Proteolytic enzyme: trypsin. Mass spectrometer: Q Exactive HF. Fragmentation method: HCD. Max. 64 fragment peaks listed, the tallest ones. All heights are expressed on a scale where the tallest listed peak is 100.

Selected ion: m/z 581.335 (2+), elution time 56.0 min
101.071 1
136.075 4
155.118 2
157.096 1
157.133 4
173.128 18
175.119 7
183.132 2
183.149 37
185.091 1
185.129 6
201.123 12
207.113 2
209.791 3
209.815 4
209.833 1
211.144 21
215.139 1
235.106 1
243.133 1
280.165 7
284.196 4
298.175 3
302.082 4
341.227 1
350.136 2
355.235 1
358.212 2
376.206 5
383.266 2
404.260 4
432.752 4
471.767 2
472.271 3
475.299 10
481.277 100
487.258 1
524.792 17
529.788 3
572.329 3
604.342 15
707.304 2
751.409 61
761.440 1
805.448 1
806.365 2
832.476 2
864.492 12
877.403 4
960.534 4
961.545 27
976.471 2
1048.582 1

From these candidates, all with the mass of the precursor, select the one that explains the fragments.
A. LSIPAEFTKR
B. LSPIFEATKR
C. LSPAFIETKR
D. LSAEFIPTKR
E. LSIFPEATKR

LSPIFEATKR (B). Matched b and y ion counts: 9 for A, 14 for B, 10 for C, 7 for D and 9 for E.

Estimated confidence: confident
Marked peaks: int(SP-CO) = 157.10, a2 = 173.13, y1 = 175.12, int(PI-CO) = 183.15, int(SP) = 185.09, b2 = 201.12, int(PI) = 211.14, b3-H2O = 280.17, b3 = 298.18, int(PIF) = 358.21, y6^2 = 376.21, y3 = 404.26, y7^2 = 432.75, y8-H2O^2 = 472.27, y4 = 475.30, y8^2 = 481.28, int(PIFE) = 487.26, y9^2 = 524.79, prec-H2O^2 = 572.33, y5 = 604.34, y6 = 751.41, y7 = 864.49, y8 = 961.55, y9 = 1048.58
Likely also present: ALVAVEGDMQK (2+, m/z 580.80): b2 = 185.13, b3 = 284.20, b4 = 355.24, y6 = 707.30, y8 = 877.40, y9 = 976.47